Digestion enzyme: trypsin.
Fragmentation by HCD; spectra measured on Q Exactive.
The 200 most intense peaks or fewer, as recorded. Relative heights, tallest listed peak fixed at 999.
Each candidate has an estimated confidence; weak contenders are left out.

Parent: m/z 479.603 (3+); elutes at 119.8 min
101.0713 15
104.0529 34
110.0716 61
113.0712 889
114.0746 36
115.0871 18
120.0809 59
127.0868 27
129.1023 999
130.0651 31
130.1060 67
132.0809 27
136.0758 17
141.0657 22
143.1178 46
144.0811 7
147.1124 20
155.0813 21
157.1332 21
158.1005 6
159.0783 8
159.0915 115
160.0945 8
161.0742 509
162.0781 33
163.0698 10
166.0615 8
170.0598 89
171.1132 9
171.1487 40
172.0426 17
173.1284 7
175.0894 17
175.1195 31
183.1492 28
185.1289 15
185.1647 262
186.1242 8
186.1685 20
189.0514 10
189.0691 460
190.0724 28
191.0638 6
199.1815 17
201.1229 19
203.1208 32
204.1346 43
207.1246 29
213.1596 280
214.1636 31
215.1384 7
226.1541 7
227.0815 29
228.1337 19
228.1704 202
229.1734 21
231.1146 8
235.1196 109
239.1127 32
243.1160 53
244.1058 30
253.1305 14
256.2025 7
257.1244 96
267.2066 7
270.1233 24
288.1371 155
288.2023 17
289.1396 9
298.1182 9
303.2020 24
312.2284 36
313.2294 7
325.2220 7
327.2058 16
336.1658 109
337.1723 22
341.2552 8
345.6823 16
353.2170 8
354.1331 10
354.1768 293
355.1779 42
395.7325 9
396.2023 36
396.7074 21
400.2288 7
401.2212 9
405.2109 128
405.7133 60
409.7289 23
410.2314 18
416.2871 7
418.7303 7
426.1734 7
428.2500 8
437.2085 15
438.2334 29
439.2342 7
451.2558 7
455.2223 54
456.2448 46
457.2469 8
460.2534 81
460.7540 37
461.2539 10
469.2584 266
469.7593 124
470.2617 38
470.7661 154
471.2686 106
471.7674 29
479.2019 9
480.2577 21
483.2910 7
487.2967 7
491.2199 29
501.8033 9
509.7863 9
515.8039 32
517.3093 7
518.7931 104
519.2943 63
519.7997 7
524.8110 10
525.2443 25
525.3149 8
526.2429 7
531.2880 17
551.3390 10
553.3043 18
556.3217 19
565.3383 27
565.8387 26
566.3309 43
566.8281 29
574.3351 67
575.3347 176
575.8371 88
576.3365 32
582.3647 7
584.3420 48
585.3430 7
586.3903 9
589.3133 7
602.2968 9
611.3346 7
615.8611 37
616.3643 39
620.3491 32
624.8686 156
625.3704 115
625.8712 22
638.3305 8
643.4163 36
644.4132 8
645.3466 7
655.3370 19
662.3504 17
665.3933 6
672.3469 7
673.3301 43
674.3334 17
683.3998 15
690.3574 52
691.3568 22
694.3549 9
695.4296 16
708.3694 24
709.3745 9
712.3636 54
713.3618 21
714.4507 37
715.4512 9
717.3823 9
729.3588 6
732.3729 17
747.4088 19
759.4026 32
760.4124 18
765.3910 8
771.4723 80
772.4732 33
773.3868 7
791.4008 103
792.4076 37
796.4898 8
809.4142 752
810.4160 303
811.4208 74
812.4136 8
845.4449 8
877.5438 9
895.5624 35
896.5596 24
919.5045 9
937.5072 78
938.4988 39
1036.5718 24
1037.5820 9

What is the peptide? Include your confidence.
GMVLVKPGSITPHT, very strong

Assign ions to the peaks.
257.1244 → y(2)
354.1768 → y(3)
455.2223 → y(4)
655.3370 → y(6)
712.3636 → y(7)
809.4142 → y(8)
405.2109 → y(8)++
937.5072 → y(9)
469.2584 → y(9)++
1036.5718 → y(10)
518.7931 → y(10)++
575.3347 → y(11)++
624.8686 → y(12)++
189.0691 → b(2)
288.1371 → b(3)
401.2212 → b(4)
239.1127 → y(2)-H2O
336.1658 → y(3)-H2O
694.3549 → y(7)-H2O
791.4008 → y(8)-H2O
396.2023 → y(8)-H2O++
919.5045 → y(9)-H2O
460.2534 → y(9)-H2O++
509.7863 → y(10)-H2O++
566.3309 → y(11)-H2O++
615.8611 → y(12)-H2O++
270.1233 → b(3)-H2O
161.0742 → a(2)
127.0868 → int PG-CO
155.0813 → int PG
173.1284 → int SI-CO
185.1647 → int VL-CO
201.1229 → int SI
203.1208 → int MV-CO
207.1246 → int PH-CO
213.1596 → int VL
215.1384 → int IT
226.1541 → int KP
228.1704 → int VK
231.1146 → int MV
235.1196 → int PH
312.2284 → int VLV
325.2220 → int VKP
341.2552 → int LVK
456.2448 → int PGSIT
104.0529 → M immonium
110.0716 → H immonium
162.0781 → a(2) iso1
186.1685 → int VL-CO iso1
190.0724 → b(2) iso1
214.1636 → int VL iso1
229.1734 → int VK iso1
289.1396 → b(3) iso1
313.2294 → int VLV iso1
337.1723 → y(3)-H2O iso1
355.1779 → y(3) iso1
396.7074 → y(8)-H2O++ iso1
405.7133 → y(8)++ iso1
457.2469 → int PGSIT iso1
460.7540 → y(9)-H2O++ iso1
461.2539 → y(9)-H2O++ iso2
469.7593 → y(9)++ iso1
470.2617 → y(9)++ iso2
519.2943 → y(10)++ iso1
519.7997 → y(10)++ iso2
566.8281 → y(11)-H2O++ iso1
575.8371 → y(11)++ iso1
576.3365 → y(11)++ iso2
616.3643 → y(12)-H2O++ iso1
625.3704 → y(12)++ iso1
625.8712 → y(12)++ iso2
713.3618 → y(7) iso1
792.4076 → y(8)-H2O iso1
810.4160 → y(8) iso1
811.4208 → y(8) iso2
1037.5820 → y(10) iso1

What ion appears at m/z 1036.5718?
The signal at m/z 1036.5718 corresponds to y(10), namely the last 10 residues (VKPGSITPHT), charge 1+.